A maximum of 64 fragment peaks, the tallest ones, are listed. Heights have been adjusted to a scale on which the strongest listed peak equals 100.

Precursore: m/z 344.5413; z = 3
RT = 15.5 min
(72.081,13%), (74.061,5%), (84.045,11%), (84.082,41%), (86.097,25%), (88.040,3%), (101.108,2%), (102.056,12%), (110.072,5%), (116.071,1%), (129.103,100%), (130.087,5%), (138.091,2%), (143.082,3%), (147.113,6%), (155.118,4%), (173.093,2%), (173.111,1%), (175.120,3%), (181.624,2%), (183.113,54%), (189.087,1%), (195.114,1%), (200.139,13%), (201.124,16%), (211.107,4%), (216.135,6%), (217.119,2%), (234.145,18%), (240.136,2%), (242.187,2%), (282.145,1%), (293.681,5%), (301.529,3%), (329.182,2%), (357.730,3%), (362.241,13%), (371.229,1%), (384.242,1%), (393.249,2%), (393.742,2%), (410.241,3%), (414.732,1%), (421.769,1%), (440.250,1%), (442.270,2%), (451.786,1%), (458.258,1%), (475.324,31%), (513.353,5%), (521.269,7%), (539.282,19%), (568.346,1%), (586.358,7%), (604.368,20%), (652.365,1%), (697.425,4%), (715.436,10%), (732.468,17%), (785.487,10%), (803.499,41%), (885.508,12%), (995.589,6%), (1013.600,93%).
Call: EVAKELKSK
ID confidence: 99%
Other candidates: none in contention
Molecular formula: C45H82N12O15
Precursor mass error: -0.2 ppm
Share of listed intensity explained: 71%
Bond coverage: 8 of 8
Species: Homo sapiens
Measured neutral mass: 1030.602 Da
Order not shown by the fragments: none
Assignments:
- y1+ +K, 147.11
- y1++, 74.06
- y2+ +S, 234.15
- y3+ +K, 362.24
- y3++, 181.62
- y4+ +L, 475.32
- y5+ +E, 604.37
- y6+ +K, 732.47
- y7+ +A, 803.50
- y8++ +V, 451.79
- y8+++, 301.53
- b8+, 885.51
- y1-H2O+, 129.10
- y1-NH3+, 130.09
- y2-H2O+, 216.14
- y2-NH3+, 217.12
- y3-NH3++, 173.11
- y5-H2O+, 586.36
- y5-H2O++, 293.68
- y6-NH3+, 715.44
- y6-H2O++, 357.73
- y7-H2O+, 785.49
- y7-H2O++, 393.25
- y7-NH3++, 393.74
- b2-H2O+, 211.11
- b3-H2O+, 282.15
- b4-H2O+, 410.24
- b5-H2O+, 539.28
- b6-H2O+, 652.37
- a1+, 102.06
- a2+, 201.12
- int(AK), 200.14
- int(LK), 242.19
- int(AKE), 329.18
- int(KEL), 371.23
- int(AKEL), 442.27
- immonium V, 72.08
- immonium E-H2O, 84.05
- immonium K-NH3, 84.08
- immonium L/I, 86.10
- immonium K, 101.11

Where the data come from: Organism of origin: Homo sapiens. There was no protease digestion in this experiment. Tandem mass spectra were obtained on orbitrap.